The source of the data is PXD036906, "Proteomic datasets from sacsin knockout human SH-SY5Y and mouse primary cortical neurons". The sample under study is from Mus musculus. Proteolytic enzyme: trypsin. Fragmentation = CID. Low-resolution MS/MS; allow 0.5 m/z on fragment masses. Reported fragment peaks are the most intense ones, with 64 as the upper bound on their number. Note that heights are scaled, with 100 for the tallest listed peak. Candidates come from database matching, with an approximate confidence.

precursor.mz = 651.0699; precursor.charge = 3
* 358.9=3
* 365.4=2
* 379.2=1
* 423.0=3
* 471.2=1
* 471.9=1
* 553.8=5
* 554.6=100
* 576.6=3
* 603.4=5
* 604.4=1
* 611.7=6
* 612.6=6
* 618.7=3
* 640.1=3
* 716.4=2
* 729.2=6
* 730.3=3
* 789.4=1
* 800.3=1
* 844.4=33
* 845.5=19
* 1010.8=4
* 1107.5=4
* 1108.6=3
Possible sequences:
1) (+229.16)-LFLLQPPLAPSGLSLR [0.90]
Mods: a TMT 6/10/11-plex tag on the N-terminus | Formula: C90[13C]4H156N21[15N]O22 | Calculated monoisotopic mass: 1950.1869 Da | Mass error: +0.5 ppm | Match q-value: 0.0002 | Species: Mus musculus | Order taken from the database: L1-L3, P6-L8, P10-R16
Ions assigned: y11++ 554.6 | b5 844.4 | b5 13C 845.5 | y7 729.2 | b9++ 611.7 | b3 603.4 | y11 1107.5 | y7 13C 730.3 | y11 13C 1108.6 | y12++ 618.7 | b8++ 576.6 | b4 716.4 | y8 800.3 | b3 13C 604.4